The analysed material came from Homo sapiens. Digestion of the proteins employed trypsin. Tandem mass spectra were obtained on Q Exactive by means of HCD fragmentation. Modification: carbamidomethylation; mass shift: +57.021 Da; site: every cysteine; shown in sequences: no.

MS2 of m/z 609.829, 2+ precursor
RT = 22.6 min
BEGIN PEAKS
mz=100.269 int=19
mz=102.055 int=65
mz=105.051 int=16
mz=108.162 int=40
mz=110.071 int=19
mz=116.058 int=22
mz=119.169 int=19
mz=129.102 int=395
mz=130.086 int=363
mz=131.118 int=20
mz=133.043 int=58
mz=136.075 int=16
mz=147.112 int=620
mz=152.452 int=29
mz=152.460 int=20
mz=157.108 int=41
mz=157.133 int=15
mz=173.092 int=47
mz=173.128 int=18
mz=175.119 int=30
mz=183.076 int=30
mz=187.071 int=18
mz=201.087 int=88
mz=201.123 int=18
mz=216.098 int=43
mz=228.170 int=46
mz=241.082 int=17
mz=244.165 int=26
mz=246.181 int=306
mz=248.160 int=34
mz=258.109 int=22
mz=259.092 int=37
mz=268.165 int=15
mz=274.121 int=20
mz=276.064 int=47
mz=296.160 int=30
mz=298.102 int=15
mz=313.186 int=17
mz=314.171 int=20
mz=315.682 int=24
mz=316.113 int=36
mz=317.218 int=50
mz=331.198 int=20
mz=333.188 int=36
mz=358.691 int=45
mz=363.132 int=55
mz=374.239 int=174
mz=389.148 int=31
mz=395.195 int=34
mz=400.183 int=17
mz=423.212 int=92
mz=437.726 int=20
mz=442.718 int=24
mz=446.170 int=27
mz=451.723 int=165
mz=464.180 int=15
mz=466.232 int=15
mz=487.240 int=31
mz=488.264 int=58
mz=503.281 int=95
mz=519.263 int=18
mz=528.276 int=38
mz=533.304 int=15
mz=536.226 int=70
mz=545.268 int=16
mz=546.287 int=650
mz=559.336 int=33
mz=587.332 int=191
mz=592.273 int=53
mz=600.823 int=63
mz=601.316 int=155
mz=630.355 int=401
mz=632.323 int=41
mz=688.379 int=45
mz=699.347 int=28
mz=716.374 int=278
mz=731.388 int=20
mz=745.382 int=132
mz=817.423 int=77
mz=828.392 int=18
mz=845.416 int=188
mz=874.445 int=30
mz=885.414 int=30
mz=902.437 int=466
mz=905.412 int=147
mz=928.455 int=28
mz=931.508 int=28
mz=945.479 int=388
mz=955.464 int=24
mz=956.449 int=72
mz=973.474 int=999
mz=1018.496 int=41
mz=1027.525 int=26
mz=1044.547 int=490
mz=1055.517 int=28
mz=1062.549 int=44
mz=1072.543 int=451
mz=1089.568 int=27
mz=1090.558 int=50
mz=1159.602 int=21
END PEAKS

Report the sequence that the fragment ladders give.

The precursor has m/z 609.829 and charge 2+, which gives a neutral mass of 1217.643 Da.

From a start of water plus a proton (19.018), the y ions read from the C-terminal end:
y1 147.112: +128.094 = K
y2 246.181: +99.069 = V
y3 317.218: +71.037 = A
y4 374.239: +57.021 = G
y5 503.281: +129.042 = E
y6 632.323: +129.042 = E
y7 731.388: +99.065 = V
y9 931.508: +200.120 = a mass that would fit L/I + S, or T + V
y10 1062.549: +131.041 = M
Intact peptide (MH+) less the final y ion: 156.10 = R

b ladder, read from the N-terminal end, beginning with a proton (1.007):
b 488.264: +487.257 = a gap, not read here
b 587.332: +99.068 = V
b 716.374: +129.042 = E
b 845.416: +129.042 = E
b 902.437: +57.021 = G
b 973.474: +71.037 = A
b 1072.543: +99.069 = V
Last b ion to MH+ minus water: 128.10 = K

From these steps alone: RM[200.120]VEEGAVK.

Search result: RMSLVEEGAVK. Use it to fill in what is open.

Gap 200.120 -> SL (200.116)
Total: 1217.644 Da calculated, 1217.643 Da from the precursor.

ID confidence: 0.99
Fragment matches:
imm(E): 102.055
y_1-H2O: 129.102
y_1-NH3: 130.086
y_1: 147.112
internal SL-CO: 173.128
internal EG: 187.071
internal SL: 201.123
y_2-H2O: 228.170
internal EE-H2O: 241.082
y_2: 246.181
internal EGA: 258.109
internal EE: 259.092
internal EEG-H2O: 298.102
internal EEG: 316.113
y_3: 317.218
b_6 2+: 358.691
y_4: 374.239
b_7 2+: 423.212
b_8-H2O 2+: 442.718
b_8 2+: 451.723
b_9 2+: 487.240
b_4: 488.264
y_5: 503.281
a_5: 559.336
b_5: 587.332
prec-H2O 2+: 600.823
prec-NH3 2+: 601.316
y_6: 632.323
a_6: 688.379
b_6-NH3: 699.347
b_6: 716.374
y_7: 731.388
a_7: 817.423
b_7-NH3: 828.392
b_7: 845.416
a_8: 874.445
b_8-NH3: 885.414
b_8: 902.437
y_9: 931.508
a_9: 945.479
b_9-H2O: 955.464
b_9-NH3: 956.449
b_9: 973.474
a_10: 1044.547
b_10-NH3: 1055.517
y_10: 1062.549
b_10: 1072.543